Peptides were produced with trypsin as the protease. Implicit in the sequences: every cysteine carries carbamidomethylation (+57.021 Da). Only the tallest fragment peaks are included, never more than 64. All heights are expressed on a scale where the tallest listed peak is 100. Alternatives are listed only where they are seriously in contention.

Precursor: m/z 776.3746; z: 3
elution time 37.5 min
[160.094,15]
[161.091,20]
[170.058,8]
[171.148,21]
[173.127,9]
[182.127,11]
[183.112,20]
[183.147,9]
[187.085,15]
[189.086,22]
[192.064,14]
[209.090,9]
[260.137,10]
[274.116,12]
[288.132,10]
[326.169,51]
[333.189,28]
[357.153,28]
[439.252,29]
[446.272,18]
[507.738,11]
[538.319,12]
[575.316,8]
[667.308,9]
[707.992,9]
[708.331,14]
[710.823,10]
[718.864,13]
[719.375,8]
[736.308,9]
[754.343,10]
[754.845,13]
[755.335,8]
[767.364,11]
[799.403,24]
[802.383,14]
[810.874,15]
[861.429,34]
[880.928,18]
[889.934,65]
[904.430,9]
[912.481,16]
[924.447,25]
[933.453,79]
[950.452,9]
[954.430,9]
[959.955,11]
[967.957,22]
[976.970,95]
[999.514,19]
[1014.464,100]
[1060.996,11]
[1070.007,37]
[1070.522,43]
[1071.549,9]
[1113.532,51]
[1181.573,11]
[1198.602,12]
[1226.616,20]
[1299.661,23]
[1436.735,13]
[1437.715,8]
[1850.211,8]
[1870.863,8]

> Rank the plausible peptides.
STWSSGPTSHTQASLSHELWK
Assignment confidence: firm

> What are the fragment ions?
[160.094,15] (n/a)
[161.091,20] (a_2)
[170.058,8] (n/a)
[171.148,21] (n/a)
[173.127,9] (n/a)
[182.127,11] (n/a)
[183.112,20] (n/a)
[183.147,9] (n/a)
[187.085,15] (n/a)
[189.086,22] (b_2)
[192.064,14] (n/a)
[209.090,9] (n/a)
[260.137,10] (internal TW-CO)
[274.116,12] (internal WS)
[288.132,10] (internal TW)
[326.169,51] (n/a)
[333.189,28] (y_2)
[357.153,28] (b_3-H2O)
[439.252,29] (n/a)
[446.272,18] (y_3)
[507.738,11] (n/a)
[538.319,12] (n/a)
[575.316,8] (y_4)
[667.308,9] (n/a)
[707.992,9] (n/a)
[708.331,14] (n/a)
[710.823,10] (n/a)
[718.864,13] (y_12++)
[719.375,8] (n/a)
[736.308,9] (n/a)
[754.343,10] (n/a)
[754.845,13] (n/a)
[755.335,8] (n/a)
[767.364,11] (n/a)
[799.403,24] (y_6)
[802.383,14] (n/a)
[810.874,15] (n/a)
[861.429,34] (y_15++)
[880.928,18] (y_16-H2O++)
[889.934,65] (y_16++)
[904.430,9] (n/a)
[912.481,16] (y_7)
[924.447,25] (y_17-H2O++)
[933.453,79] (y_17++)
[950.452,9] (n/a)
[954.430,9] (n/a)
[959.955,11] (n/a)
[967.957,22] (y_18-H2O++)
[976.970,95] (y_18++)
[999.514,19] (y_8)
[1014.464,100] (n/a)
[1060.996,11] (y_19-H2O++)
[1070.007,37] (y_19++)
[1070.522,43] (n/a)
[1071.549,9] (n/a)
[1113.532,51] (n/a)
[1181.573,11] (y_10-NH3)
[1198.602,12] (y_10)
[1226.616,20] (n/a)
[1299.661,23] (y_11)
[1436.735,13] (y_12)
[1437.715,8] (n/a)
[1850.211,8] (n/a)
[1870.863,8] (n/a)

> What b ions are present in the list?
b2.

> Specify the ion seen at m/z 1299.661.
Ion y_11 is the peak at m/z 1299.661: the last 11 residues (TQASLSHELWK), charge 1+.

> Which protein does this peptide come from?
Trinucleotide repeat-containing gene 6C protein (TNRC6C, Q9HCJ0), residues 1689 to 1709.

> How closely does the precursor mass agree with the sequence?
Computed m/z 776.3732, giving +1.8 ppm error.